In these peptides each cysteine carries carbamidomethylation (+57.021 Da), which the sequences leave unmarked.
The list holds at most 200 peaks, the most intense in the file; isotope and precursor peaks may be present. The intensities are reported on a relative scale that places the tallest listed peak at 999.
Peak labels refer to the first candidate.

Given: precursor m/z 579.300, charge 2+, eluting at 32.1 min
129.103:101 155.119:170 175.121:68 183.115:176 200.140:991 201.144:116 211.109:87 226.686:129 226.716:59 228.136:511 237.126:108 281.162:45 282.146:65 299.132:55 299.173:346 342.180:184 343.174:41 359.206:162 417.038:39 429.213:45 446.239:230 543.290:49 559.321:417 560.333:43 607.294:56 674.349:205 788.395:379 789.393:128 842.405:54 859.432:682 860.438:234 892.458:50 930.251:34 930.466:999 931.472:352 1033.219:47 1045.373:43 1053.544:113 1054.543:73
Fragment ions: y1 at 175.121, a2 at 200.140, a2 M+1 at 201.144, b2-NH3 at 211.109, b2 at 228.136, b3-H2O at 281.162, b3-NH3 at 282.146, b3 at 299.173, y3-NH3 at 342.180, y3 at 359.206, y4-NH3 at 429.213, y4 at 446.239, y5 at 559.321, y6 at 674.349, y7 at 788.395, y7 M+1 at 789.393, y8-NH3 at 842.405, y8 at 859.432, y8 M+1 at 860.438, y9 at 930.466, y9 M+1 at 931.472
Best candidate: NLAANDLSPSR (confidence 99%)
Mods: none | Explained intensity: 82% | Backbone bonds with an ion: 8 of 10 | Measured neutral mass: 1156.585 Da | Order not fixed by the main ion series: N1-L2, P9-S10

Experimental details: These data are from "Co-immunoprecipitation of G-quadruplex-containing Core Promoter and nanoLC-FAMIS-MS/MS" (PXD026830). This one is from Homo sapiens. Digest: trypsin. Instrument and fragmentation method: Orbitrap Exploris 480, HCD.